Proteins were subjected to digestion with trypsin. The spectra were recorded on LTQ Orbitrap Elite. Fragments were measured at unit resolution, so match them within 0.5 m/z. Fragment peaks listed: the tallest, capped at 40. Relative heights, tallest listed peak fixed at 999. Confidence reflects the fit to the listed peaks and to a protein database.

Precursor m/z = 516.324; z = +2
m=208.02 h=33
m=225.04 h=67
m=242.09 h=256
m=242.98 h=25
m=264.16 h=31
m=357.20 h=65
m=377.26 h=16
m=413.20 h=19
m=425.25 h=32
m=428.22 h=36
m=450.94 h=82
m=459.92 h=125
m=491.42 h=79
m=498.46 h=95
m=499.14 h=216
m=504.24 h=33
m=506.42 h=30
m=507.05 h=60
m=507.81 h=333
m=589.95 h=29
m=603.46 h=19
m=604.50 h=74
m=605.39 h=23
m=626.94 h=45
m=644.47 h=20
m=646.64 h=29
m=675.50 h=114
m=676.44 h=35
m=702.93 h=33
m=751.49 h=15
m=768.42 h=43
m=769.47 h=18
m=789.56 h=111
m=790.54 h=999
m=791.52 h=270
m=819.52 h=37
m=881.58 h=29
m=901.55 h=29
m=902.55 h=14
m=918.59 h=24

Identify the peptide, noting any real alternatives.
{"LQDAINILK[+4.0251]": "99%"}

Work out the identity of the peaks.
264.16: y2; 377.26: y3; 491.42: y4; 604.50: y5; 675.50: y6; 790.54: y7; 918.59: y8; 459.92: y8^2; 242.09: b2; 357.20: b3; 428.22: b4; 768.42: b7; 881.58: b8; 901.55: y8-NH3; 450.94: y8-H2O^2; 225.04: b2-NH3; 507.81: parent-H2O^2; 605.39: y5 13C; 676.44: y6 13C; 769.47: b7 13C; 791.52: y7 13C; 902.55: y8-NH3 13C